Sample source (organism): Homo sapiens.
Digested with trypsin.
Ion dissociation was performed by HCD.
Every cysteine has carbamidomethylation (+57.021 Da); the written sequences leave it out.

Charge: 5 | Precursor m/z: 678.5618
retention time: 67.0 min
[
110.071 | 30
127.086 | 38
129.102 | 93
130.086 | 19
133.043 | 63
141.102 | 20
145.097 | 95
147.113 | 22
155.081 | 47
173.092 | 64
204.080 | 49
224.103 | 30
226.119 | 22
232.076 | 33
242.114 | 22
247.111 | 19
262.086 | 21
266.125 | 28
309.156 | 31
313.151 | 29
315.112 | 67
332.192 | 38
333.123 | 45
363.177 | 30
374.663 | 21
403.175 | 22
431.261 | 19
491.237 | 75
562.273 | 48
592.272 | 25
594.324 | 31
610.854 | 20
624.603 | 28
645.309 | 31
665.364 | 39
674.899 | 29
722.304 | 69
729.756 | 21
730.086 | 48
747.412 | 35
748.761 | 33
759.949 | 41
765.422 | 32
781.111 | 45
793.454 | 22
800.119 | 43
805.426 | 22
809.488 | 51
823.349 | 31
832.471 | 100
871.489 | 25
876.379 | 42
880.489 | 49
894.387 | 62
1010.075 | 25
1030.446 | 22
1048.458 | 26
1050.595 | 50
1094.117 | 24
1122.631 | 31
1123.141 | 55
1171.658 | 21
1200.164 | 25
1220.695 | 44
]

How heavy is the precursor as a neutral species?
3387.773 Da [(m/z − 1.00728) × 5].

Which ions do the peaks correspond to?
  147.113 y1 +K
  332.192 y3 +GQ
  431.261 y4 +V
  594.324 y5 +Y
  665.364 y6 +A
  793.454 y7 +K
  880.489 y8 +S
  1050.595 y10 +GL
  1220.695 y12 +GL
  610.854 y12 2+
  674.899 y13 2+ +K
  759.949 y15 2+ +VA
  809.488 y16 2+ +V
  1010.075 y20 2+
  1094.117 y22 2+ +PA
  729.756 y22 3+
  1122.631 y23 2+ +G
  748.761 y23 3+
  781.111 y24 3+ +P
  800.119 y25 3+ +G
  832.471 y26 3+ +P
  173.092 b2 +AT
  333.123 b3 +C
  823.349 b8
  894.387 b9 +A
  1048.458 b11 +PG
  129.102 y1-H2O
  130.086 y1-NH3
  155.081 b2-H2O
  315.112 b3-H2O
  374.663 b7-H2O 2+
  403.175 b8-H2O 2+
  876.379 b9-H2O
  1030.446 b11-H2O
  145.097 a2
  204.080 int. CA-CO
  226.119 int. PQ
  232.076 int. CA
  262.086 int. TC
  266.125 int. QH
  309.156 int. PGPG
  363.177 int. PQH
  491.237 int. PQHGA
  110.071 imm. H
  133.043 imm. C(cam)
  730.086 y22 3+ 13C
  1123.141 y23 2+ 13C

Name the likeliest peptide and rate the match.
ATCAPQHGAPGPGPADASKVVAKGLGLSKAYVGQK (0.99)

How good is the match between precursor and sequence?
m/z calculated: 678.5617. Resulting error: +0.1 ppm.